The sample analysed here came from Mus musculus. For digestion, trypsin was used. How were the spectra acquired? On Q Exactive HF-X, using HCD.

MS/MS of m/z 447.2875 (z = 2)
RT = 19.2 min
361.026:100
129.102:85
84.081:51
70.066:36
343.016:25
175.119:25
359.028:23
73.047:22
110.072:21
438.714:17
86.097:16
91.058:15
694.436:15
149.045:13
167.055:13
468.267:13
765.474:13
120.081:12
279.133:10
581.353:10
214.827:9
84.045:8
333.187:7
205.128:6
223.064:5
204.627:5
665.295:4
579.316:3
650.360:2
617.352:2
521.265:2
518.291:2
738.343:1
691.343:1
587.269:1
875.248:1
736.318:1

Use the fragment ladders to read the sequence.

Precursor at m/z 447.2875 and 2+, hence neutral mass 892.560 Da.

Stepping through the y ions from the C-terminus, beginning from water plus a proton (19.018):
y1 175.119: +156.101 = R
y? 468.267: +293.148 = a gap that could be H + R
y? 581.353: +113.086 = L/I
y? 694.436: +113.083 = L/I
y? 765.474: +71.038 = A
MH+ - last y ion: 128.09 = K

What the steps support is KALL<293.148>R; they leave the rest open. Each L may be isoleucine.

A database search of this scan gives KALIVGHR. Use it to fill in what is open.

- VGH: calculated 293.149, observed 293.148
Total: 892.561 Da calculated, 892.560 Da from the precursor.

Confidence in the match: 99%
Peak identities: 84.081 immonium K-17, 86.097 immonium L/I, 110.072 immonium H, 175.119 y1, 468.267 y4, 581.353 y5, 694.436 y6, 765.474 y7